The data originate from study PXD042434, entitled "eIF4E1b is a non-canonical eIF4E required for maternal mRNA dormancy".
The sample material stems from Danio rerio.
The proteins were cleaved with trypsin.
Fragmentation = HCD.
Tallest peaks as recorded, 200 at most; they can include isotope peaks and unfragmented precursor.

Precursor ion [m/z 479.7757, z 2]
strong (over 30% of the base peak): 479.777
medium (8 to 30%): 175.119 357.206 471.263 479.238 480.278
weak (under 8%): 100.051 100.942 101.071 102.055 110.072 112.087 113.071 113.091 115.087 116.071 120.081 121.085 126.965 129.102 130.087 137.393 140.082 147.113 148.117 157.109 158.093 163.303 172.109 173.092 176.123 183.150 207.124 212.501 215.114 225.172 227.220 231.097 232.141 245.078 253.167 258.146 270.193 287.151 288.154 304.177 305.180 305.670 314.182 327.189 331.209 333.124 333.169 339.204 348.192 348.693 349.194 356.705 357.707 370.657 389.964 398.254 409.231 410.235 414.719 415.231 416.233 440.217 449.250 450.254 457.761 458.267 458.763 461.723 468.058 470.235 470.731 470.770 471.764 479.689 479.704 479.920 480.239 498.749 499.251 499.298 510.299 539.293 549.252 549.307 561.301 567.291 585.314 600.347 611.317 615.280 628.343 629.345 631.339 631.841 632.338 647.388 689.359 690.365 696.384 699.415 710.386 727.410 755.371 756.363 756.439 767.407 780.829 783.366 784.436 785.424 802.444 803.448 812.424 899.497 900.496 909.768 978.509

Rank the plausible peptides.
#1 RLQTEVGR, probability 0.99

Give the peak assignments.
101.071  imm. Q
102.055  imm. E
112.087  imm. R-NH3
113.091  imm. R-NH3 M+1
157.109  y1-H2O
158.093  y1-NH3
175.119  y1
176.123  y1 M+1
215.114  y2-NH3
231.097  TE internal
232.141  y2
253.167  b2-NH3
270.193  b2
305.670  b5-H2O²⁺
314.182  y3-NH3
331.209  y3
398.254  b3
470.770  prec-H2O²⁺
471.263  prec-NH3²⁺
471.764  prec-NH3²⁺ M+1
479.777  prec²⁺
480.278  prec²⁺ M+1
499.298  b4
561.301  y5
600.347  a5
611.317  b5-NH3
628.343  b5
629.345  b5 M+1
689.359  y6
690.365  y6 M+1
699.415  a6
710.386  b6-NH3
727.410  b6
756.439  a7
767.407  b7-NH3
784.436  b7
785.424  y7-NH3
802.444  y7
803.448  y7 M+1

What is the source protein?
Vesicle-associated membrane protein-associated protein A (vapa, A0AC36K3U2), residues 176 to 183.